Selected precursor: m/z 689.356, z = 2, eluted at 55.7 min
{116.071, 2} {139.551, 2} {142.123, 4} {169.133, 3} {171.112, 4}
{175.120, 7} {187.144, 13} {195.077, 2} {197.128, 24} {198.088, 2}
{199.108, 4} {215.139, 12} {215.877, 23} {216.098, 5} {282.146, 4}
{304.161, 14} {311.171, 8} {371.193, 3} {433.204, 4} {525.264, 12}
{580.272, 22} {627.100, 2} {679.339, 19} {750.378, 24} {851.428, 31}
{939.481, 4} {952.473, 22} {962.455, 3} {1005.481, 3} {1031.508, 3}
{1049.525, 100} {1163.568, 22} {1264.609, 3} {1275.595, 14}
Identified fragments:
* 175.120 = y1 +R
* 304.161 = y2 +E
* 433.204 = y3 +E
* 580.272 = y4 +F
* 679.339 = y5 +V
* 750.378 = y6 +A
* 851.428 = y7 +T
* 952.473 = y8 +T
* 1049.525 = y9 +P
* 525.264 = y9++
* 1163.568 = y10 +N
* 1264.609 = y11 +T
* 215.139 = b2 +IT
* 1031.508 = y9-H2O
* 197.128 = b2-H2O
* 311.171 = b3-H2O
* 187.144 = a2
* 171.112 = int(AV)
* 198.088 = int(TN-H2O)
* 199.108 = int(PT)
* 216.098 = int(TN)
* 371.193 = int(PTTA)
Peptide: ITNPTTAVFEER - 99%
Modifications: none
Share of listed intensity explained: 84%
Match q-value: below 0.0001
Protein: O-acetylhomoserine aminocarboxypropyltransferase/cysteine synthase (IGS65_002430, A0AAX1K3H3)
Protein's organism: Streptococcus mutans
Residues the ladder does not order: none

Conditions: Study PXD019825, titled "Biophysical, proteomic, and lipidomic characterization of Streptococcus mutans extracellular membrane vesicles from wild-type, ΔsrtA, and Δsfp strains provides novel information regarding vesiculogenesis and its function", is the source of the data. The sample material stems from Streptococcus mutans serotype C. Recorded for this sample: material: cytoplasmic membrane; medium: Terleckyj defined medium; genotype: sfp deletion. Digestion of the proteins employed trypsin. Data acquired on Q Exactive HF.